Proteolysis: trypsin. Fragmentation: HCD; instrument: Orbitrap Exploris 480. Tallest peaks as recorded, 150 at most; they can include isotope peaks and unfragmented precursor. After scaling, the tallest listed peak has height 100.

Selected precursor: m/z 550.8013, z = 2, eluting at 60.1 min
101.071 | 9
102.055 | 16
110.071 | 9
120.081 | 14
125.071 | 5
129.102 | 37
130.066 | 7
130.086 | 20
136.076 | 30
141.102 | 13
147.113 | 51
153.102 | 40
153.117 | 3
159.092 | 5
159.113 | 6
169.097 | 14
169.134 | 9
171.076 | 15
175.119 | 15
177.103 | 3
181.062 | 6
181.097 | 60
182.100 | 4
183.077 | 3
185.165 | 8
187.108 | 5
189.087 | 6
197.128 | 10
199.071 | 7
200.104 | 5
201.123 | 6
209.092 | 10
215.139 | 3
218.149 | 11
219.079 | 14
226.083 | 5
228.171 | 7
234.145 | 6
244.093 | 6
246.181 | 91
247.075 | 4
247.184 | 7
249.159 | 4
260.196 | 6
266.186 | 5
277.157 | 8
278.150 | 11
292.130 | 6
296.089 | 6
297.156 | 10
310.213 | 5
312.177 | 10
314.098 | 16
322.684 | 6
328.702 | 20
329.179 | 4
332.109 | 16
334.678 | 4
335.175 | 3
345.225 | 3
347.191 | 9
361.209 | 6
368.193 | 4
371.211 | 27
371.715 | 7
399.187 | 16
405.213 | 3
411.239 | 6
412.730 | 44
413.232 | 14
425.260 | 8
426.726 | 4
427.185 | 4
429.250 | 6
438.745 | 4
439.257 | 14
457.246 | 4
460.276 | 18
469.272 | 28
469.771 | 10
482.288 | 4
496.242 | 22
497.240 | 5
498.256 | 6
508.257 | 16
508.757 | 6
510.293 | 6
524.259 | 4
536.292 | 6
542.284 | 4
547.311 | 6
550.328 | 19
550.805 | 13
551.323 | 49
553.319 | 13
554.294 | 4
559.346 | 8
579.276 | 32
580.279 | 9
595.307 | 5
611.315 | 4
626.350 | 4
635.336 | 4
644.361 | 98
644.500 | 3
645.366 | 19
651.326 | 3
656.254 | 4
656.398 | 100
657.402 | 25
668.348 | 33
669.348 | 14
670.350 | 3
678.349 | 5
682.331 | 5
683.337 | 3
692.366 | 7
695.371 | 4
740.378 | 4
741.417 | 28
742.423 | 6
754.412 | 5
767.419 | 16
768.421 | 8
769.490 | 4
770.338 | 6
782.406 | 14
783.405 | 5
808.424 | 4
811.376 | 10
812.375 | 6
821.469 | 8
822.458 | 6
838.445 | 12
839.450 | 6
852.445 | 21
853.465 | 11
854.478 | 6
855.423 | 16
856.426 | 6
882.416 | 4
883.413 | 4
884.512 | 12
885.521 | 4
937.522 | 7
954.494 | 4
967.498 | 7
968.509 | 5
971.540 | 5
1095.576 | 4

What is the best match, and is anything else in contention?
- YLT[Dehydrated]PPSVDVK [90%]

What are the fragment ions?
129.102 [y1-H2O], 130.086 [y1-NH3], 136.076 [imm(Y)], 147.113 [y1], 228.171 [y2-H2O], 246.181 [y2], 247.184 [y2 iso1], 249.159 [a2], 277.157 [b2], 278.150 [internal T[Dehydrated]PP], 322.684 [y6++], 361.209 [y3], 371.211 [y7++], 371.715 [y7++ iso1], 399.187 [internal PSVD], 412.730 [y8++], 413.232 [y8++ iso1], 429.250 [a4], 457.246 [b4], 460.276 [y4], 469.272 [y9++], 469.771 [y9++ iso1], 496.242 [internal PPSVD], 498.256 [internal PSVDV], 536.292 [b5-H2O], 542.284 [p-NH3++], 547.311 [y5], 550.805 [p++], 554.294 [b5], 595.307 [internal PPSVDV], 626.350 [y6-H2O], 644.361 [y6], 645.366 [y6 iso1], 741.417 [y7], 742.423 [y7 iso1], 855.423 [b8], 856.426 [b8 iso1], 954.494 [b9]

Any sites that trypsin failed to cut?
None.

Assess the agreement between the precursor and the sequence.
The mass error is -3.0 ppm, as the calculated m/z is 550.8030.

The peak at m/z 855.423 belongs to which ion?
Peak m/z 855.423 -> b8: the first 8 residues (YLTPPSVD), charge 1+.